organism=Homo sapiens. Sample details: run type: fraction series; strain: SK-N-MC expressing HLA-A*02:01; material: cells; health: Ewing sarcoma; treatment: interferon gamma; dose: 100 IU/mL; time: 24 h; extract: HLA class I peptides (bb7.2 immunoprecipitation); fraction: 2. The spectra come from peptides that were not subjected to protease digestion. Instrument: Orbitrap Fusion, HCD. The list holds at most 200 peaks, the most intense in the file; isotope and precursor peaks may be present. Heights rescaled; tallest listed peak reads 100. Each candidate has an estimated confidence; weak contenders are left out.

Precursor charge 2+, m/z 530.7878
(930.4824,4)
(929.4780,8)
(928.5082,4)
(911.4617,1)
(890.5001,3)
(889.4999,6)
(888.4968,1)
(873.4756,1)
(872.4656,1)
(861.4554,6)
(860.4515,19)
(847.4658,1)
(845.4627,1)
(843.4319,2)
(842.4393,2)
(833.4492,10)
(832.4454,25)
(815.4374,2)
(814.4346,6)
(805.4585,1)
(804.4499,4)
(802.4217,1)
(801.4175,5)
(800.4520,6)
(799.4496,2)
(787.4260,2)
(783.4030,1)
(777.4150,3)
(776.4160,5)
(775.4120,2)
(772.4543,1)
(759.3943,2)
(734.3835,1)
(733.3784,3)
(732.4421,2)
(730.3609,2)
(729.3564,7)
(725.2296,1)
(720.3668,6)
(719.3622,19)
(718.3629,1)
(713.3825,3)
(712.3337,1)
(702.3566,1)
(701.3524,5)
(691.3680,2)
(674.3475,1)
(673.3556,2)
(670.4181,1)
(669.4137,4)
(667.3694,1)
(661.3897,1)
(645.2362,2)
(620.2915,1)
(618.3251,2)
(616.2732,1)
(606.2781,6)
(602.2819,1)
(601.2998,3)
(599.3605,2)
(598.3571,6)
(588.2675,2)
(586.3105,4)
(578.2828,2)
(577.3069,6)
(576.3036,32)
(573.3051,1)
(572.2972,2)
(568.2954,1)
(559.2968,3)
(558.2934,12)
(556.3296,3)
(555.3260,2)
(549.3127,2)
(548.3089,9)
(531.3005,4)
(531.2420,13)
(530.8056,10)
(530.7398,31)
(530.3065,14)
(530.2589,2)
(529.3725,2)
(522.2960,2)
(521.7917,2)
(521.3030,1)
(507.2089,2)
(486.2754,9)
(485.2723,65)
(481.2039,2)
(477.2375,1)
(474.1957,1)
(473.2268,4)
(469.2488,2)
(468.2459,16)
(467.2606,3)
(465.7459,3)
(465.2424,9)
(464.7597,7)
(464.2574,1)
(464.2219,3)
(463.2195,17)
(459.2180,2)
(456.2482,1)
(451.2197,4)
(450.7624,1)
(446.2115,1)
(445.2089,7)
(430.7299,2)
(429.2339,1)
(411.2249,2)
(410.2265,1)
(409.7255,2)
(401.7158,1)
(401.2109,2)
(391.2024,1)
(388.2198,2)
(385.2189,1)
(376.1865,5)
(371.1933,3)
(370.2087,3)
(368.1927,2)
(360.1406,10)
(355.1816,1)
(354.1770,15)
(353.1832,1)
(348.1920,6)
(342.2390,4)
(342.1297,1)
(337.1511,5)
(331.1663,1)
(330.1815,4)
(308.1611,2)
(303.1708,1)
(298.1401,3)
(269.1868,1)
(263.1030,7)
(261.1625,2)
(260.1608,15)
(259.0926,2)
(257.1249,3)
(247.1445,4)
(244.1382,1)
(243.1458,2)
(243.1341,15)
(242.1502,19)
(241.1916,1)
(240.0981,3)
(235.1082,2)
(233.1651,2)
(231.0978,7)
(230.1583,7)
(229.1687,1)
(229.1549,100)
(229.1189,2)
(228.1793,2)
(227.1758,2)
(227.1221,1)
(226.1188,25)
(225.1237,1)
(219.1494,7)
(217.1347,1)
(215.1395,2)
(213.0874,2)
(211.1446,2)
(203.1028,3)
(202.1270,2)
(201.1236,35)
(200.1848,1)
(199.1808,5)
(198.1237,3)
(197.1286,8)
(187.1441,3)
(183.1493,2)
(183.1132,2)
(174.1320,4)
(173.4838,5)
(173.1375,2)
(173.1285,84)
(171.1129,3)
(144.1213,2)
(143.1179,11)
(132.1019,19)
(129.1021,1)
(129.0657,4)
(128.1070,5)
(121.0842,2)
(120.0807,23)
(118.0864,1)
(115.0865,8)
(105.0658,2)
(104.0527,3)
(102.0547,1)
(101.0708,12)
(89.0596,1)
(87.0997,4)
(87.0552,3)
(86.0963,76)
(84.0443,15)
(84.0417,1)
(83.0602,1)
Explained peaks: y1 = 132.1019; y2 = 260.1608; y3 = 388.2198; y4 = 485.2723; y5 = 598.3571; y6 = 713.3825; y7 = 860.4515; b2 = 201.1236; b3 = 348.1920; b4 = 463.2195; b5 = 576.3036; b6 = 673.3556; b7 = 801.4175; b8 = 929.4780; y2-H2O = 242.1502; y2-NH3 = 243.1341; y3-H2O = 370.2087; y3-NH3 = 371.1933; y4-H2O = 467.2606; y4-NH3 = 468.2459; y7-H2O = 842.4393; y7-NH3 = 843.4319; b2-H2O = 183.1132; b3-H2O = 330.1815; b4-H2O = 445.2089; b5-H2O = 558.2934; b7-H2O = 783.4030; b8-H2O = 911.4617; a2 = 173.1285; a5 = 548.3089; int(LP-CO) = 183.1493; int(PQ-CO) = 198.1237; int(LP) = 211.1446; int(PQ) = 226.1188; int(DL) = 229.1189; int(IF-CO) = 233.1651; int(FD-CO) = 235.1082; int(QQ) = 257.1249; int(IF) = 261.1625; int(FD) = 263.1030; int(PQQ) = 354.1770; int(IFD) = 376.1865; Q-NH3 immonium = 84.0443; L/I immonium = 86.0963; Q immonium = 101.0708; F immonium = 120.0807; L/I immonium M+1 = 87.0997; F immonium M+1 = 121.0842; a2 M+1 = 174.1320; b2 M+1 = 202.1270; int(PQ) M+1 = 227.1221; y2-NH3 M+1 = 244.1382; int(PQQ) M+1 = 355.1816; b4-H2O M+1 = 446.2115; b4 M+1 = 464.2219; y4-NH3 M+1 = 469.2488; y4 M+1 = 486.2754; a5 M+1 = 549.3127; b5-H2O M+1 = 559.2968; b5 M+1 = 577.3069; y5 M+1 = 599.3605; b7 M+1 = 802.4217; y7 M+1 = 861.4554; b8 M+1 = 930.4824
Leading candidate: SIFDLPQQI
Estimated confidence: near certain
Modified residues: none; Precursor error: +0.9 ppm; Share of listed intensity explained: 54%; Measured neutral mass: 1059.561 Da